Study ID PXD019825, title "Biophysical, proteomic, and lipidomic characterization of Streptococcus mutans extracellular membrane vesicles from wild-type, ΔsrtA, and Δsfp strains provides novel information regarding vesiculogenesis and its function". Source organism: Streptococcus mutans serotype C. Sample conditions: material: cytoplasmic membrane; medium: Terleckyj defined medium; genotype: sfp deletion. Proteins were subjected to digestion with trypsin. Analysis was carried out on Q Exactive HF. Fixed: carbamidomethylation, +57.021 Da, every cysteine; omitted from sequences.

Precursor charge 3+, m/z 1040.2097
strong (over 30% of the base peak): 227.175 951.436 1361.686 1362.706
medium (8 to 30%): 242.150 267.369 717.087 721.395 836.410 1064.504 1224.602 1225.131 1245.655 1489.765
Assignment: IIMSNLCSEILQVQKPSLIN[Deamidated]DAQEFVK, 0.60
Neutral mass: 3117.607 Da
Ion assignments:
836.410,y7+
951.436,y8+
1361.686,y12+
1489.765,y13+
227.175,b2+
242.150,int. LQ